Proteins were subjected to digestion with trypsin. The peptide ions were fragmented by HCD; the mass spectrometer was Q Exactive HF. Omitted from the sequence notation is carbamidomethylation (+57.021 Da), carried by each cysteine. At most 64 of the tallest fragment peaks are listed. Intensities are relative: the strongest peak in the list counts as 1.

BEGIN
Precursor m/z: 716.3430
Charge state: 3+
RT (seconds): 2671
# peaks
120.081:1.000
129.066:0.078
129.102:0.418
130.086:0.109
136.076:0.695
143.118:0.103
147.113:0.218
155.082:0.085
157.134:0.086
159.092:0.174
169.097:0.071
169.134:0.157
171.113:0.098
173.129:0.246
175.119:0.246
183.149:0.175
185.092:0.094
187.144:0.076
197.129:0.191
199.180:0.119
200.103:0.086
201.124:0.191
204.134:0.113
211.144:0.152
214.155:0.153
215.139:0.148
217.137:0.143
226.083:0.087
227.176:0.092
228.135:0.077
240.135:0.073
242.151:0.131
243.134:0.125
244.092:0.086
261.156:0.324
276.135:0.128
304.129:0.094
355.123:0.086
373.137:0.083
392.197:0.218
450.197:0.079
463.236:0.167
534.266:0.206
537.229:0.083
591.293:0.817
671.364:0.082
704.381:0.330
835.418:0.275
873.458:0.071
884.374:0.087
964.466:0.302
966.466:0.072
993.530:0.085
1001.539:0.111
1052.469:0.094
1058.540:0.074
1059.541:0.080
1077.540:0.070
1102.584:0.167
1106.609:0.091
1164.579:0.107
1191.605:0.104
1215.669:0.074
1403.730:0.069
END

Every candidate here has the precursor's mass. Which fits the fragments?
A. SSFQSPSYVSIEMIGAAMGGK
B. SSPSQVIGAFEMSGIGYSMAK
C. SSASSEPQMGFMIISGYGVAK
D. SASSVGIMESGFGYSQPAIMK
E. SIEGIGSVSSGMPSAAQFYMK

A (SSFQSPSYVSIEMIGAAMGGK). b and y ions that find a matching peak: 15 for A, 1 for B, 1 for C, 1 for D and 2 for E.

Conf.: 0.99
Interpreted peaks: F immonium 120.081, internal-GA 129.066, y1-H2O 129.102, y1-NH3 130.086, Y immonium 136.076, internal-IG-CO 143.118, y1 147.113, internal-IG 171.113, internal-SI-CO 173.129, internal-SP 185.092, internal-GAA 200.103, internal-SI 201.124, y2 204.134, internal-IE-CO 215.139, internal-IGA 242.151, internal-IE 243.134, y3 261.156, internal-FQ 276.135, b3-H2O 304.129, y4 392.197, b4 450.197, y5 463.236, y6 534.266, b5 537.229, y7 591.293, y8 704.381, y9 835.418, b8 884.374, y10 964.466, b10-H2O 1052.469, y11-H2O 1059.541, y11 1077.540, y12 1164.579